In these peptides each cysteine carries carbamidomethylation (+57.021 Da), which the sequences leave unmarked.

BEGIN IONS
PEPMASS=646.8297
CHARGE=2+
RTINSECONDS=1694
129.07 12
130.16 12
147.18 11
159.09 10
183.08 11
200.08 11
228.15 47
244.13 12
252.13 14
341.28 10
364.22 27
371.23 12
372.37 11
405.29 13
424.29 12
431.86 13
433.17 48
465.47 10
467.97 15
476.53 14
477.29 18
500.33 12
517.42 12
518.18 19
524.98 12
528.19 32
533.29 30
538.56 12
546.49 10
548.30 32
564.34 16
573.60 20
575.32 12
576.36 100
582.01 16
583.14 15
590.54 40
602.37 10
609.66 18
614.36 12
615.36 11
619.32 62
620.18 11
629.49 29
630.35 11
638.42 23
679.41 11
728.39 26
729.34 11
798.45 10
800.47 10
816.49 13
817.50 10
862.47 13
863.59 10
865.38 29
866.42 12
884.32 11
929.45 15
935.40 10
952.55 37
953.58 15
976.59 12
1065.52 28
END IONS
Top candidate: LNLSHNHLCGK (prob. 99%)
PTMs: only the fixed ones; Calculated mass: 1291.6455 Da; Precursor error: -0.5 ppm; Bonds covered: 9 of 10; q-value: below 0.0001
Fragment annotation:
- y7++, 433.17
- b2, 228.15
- y10++, 590.54
- y8, 952.55
- b5-NH3, 548.30
- y9++, 533.29
- y7, 865.38
- y9, 1065.52
- y3, 364.22
- y6, 728.39
- y4, 477.29
- y8 isotope, 953.58
- b8, 929.45
- b7, 816.49
- y5, 614.36
- y7 isotope, 866.42
- y6 isotope, 729.34
- a2, 200.08
- b6, 679.41
- y1, 147.18
- y8-NH3, 935.40
- b3, 341.28
- b7-H2O, 798.45

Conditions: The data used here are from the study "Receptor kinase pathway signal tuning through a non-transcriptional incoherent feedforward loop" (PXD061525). Source organism: Arabidopsis thaliana. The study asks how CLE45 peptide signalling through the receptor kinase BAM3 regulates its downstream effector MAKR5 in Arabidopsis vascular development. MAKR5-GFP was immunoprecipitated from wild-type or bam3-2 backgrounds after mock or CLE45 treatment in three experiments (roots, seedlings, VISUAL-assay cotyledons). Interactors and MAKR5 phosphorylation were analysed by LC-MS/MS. Enzymatic digestion was performed using trypsin. The instrument in this experiment was Orbitrap Fusion. Fragment tolerance: 0.5 m/z.